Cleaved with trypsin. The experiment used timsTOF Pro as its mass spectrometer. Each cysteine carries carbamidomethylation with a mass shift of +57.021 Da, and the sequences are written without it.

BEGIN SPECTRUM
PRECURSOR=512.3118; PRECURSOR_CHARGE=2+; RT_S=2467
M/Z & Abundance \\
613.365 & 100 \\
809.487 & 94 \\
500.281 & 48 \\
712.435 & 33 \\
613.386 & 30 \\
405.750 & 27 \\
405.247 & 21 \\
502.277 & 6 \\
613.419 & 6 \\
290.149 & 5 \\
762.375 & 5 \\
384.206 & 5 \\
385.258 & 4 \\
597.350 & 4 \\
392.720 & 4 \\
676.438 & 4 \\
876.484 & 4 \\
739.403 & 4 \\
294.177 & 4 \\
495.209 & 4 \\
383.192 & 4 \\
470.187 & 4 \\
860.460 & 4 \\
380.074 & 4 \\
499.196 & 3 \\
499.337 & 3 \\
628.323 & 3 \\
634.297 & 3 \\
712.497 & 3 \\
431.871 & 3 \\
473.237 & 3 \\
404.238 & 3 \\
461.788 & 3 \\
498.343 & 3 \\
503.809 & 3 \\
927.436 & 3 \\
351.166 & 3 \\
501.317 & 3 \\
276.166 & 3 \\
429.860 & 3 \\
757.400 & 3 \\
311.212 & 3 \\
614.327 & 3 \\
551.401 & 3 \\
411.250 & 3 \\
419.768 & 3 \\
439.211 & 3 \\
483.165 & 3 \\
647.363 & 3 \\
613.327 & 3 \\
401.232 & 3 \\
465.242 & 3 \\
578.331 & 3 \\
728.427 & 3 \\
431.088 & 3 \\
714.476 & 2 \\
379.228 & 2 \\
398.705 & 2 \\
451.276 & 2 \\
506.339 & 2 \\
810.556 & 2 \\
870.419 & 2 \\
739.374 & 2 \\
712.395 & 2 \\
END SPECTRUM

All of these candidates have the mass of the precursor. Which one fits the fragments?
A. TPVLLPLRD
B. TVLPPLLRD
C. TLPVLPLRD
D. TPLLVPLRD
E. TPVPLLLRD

C. Matches among the b and y ions: 4 for A, 3 for B, 7 for C, 4 for D and 2 for E.

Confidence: secure, 99%
What each peak is:
y2: 290.149
b3-H2O: 294.177
y7++: 405.247
y8++: 461.788
y4: 500.281
b5-H2O: 506.339
y5: 613.365
y6: 712.435
y7: 809.487